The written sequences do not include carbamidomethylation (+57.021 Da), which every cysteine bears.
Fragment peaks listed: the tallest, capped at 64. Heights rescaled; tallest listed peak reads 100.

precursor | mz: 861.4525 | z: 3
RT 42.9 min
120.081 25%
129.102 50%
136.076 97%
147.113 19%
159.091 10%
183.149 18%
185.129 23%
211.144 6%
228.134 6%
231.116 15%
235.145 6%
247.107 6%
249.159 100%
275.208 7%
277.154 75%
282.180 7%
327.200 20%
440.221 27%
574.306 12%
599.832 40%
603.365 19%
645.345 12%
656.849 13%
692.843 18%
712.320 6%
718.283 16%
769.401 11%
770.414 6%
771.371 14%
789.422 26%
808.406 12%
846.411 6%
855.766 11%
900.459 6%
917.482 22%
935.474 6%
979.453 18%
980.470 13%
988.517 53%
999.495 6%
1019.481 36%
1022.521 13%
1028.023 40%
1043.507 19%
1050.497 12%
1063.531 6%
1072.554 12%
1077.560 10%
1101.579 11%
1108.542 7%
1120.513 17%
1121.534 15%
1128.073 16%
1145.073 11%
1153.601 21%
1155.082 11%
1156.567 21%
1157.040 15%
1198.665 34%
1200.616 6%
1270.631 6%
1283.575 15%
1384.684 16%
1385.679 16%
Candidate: YLYVDKNFINNPLAQADWAAKK (high)
Theoretical neutral mass: 2581.3329 Da | Mass error: +1.1 ppm | Bond coverage: 12 of 21 | Source protein: Myosin-9 (MYH9, P35579) | Protein's organism: Homo sapiens | Measured neutral mass: 2581.336 Da | Residues the ladder does not order: Y1-L2, D5-F8, I9-N10, P12-L13, A16-D17, W18-A20
Marked peaks: imm(F) 120.081, y1-H2O 129.102, imm(Y) 136.076, y1 147.113, imm(W) 159.091, int. PL-CO 183.149, int. LA 185.129, int. PL 211.144, int. IN 228.134, a2 249.159, y2 275.208, b2 277.154, int. PLA 282.180, b3 440.221, y11^2 599.832, y5 603.365, y12^2 656.849, b11^2 692.843, y20^3 769.401, y14^2 770.414, y7 789.422, precursor-NH3^3 855.766, y8-NH3 900.459, y8 917.482, y9 988.517, y18^2 1022.521, b8 1043.507, y20-NH3^2 1145.073, y20^2 1153.601, y11 1198.665, b10 1270.631, b11 1384.684, b11+i 1385.679

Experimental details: Sample origin: Homo sapiens. Experimental condition: strain: HUVEC; material: endothelial cell lysate immunoprecipitate; genotype: p130Cas 15F mutant overexpression; treatment: VEGF; time: 30 min; extract: p130Cas IP; method: nanoLC-MS/MS Q Exactive, label-free DDA. The peptides come from proteins digested with trypsin. How were the ions fragmented? By HCD.